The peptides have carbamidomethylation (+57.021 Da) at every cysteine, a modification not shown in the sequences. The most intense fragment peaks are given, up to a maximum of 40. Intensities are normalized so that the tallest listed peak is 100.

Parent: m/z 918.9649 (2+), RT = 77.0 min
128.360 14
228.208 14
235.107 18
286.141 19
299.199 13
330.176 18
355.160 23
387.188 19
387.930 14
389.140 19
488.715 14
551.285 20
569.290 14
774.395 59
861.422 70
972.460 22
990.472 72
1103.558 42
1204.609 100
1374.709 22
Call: FSIDGLTLESPTNTVDK
Assignment confidence: strong
Mods: none
Calculated monoisotopic mass: 1835.9153 Da
Mass error: -0.0 ppm
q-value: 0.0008
Order taken from the database: F1-S2, I3-D4, G5-L6, P11-K17
Interpreted peaks: 774.395 [y7], 861.422 [y8], 990.472 [y9], 1103.558 [y10], 1204.609 [y11], 1374.709 [y13], 235.107 [b2], 972.460 [y9-18], 330.176 [b3-18], 286.141 [internal-IDG], 387.188 [internal-DGLT]

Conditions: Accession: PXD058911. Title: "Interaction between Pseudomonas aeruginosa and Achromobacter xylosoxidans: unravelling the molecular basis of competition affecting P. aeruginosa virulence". Organisms in this study: Pseudomonas aeruginosa and Achromobacter xylosoxidans. The proteins had been digested by trypsin. These spectra were measured on Q Exactive HF.